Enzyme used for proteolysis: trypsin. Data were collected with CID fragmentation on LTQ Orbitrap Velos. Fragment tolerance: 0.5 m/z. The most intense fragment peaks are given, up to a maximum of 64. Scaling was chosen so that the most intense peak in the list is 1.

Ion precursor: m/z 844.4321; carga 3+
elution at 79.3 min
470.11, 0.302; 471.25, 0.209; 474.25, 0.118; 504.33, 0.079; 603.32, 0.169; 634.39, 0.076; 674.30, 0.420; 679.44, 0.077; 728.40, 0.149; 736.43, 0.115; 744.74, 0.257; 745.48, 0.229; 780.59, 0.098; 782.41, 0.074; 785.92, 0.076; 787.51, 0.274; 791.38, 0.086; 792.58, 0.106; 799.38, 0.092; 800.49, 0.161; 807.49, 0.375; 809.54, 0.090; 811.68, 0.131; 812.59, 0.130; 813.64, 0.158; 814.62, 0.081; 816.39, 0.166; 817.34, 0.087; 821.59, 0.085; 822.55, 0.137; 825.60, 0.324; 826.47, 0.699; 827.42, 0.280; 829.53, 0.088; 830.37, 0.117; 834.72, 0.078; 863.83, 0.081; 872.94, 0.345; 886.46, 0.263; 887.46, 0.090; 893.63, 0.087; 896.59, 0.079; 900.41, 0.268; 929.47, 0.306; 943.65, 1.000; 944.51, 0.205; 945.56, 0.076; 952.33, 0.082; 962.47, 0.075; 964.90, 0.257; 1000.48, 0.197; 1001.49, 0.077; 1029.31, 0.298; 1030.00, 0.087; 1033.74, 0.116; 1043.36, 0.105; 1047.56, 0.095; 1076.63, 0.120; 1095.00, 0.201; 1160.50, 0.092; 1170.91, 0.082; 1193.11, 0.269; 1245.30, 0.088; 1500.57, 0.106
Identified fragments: 474.25 = y4, 603.32 = y5, 674.30 = y6, 728.40 = b7, 787.51 = y7, 799.38 = a8, 807.49 = b16-H2O++, 816.39 = b16++, 872.94 = b17++, 893.63 = y17-H2O++, 900.41 = y8, 929.47 = b18++, 952.33 = y18++, 964.90 = b19++, 1030.00 = b20++, 1043.36 = b10, 1095.00 = b21++
Likeliest peptide: EGDVVEVVTDTTDGTILLAEMPVK (very likely, 90%)
PTMs: none
Chemical formula: C109H183N25O41S
Monoisotopic mass: 2530.2724 Da
Error: +0.8 ppm
Explained intensity: 31%
Cleavages seen: 9 of 23
Neutral mass: 2530.274 Da
Stretches of unproven order: E1-E6, V8-D10, T11-I16, P22-K24